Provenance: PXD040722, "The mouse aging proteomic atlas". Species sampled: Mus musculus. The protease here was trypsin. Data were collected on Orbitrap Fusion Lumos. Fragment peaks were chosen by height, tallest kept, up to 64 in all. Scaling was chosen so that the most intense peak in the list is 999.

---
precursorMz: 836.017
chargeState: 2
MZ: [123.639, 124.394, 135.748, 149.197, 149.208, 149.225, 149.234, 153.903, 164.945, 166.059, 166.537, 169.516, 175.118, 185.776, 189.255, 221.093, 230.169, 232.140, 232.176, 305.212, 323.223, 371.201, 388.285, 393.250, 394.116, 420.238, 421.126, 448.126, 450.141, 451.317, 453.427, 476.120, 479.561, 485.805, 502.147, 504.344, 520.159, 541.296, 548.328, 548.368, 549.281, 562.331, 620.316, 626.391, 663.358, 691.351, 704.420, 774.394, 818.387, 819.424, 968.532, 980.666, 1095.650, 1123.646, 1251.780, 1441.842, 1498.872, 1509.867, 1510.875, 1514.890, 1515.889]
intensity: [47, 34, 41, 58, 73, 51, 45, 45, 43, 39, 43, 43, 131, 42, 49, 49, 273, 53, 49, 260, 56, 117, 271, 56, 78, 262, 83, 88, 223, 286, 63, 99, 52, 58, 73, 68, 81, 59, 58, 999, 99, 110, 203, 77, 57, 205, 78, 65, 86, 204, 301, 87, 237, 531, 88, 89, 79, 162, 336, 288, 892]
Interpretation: (+304.21)-DEAAK(+304.21)PK(+304.21) [99%]
Mods: a TMTpro tag on the N-terminus, a TMTpro tag on K5 and a TMTpro tag on K7; Theoretical neutral mass: 1670.0185 Da; Protein match: Titin (Ttn, A2ASS6); Neutral mass: 1670.019 Da
Labelled peaks: whole tag (305.212); b1 (420.238); y1 (451.317); y2 (548.368); b2 (549.281); b5 2+ (562.331); b3 (620.316); y6 2+ (626.391); a4 (663.358); b4 (691.351); internal EAAK(+304.21) (704.420); y3 (980.666); a5 (1095.650); b5 (1123.646); y6 (1251.780)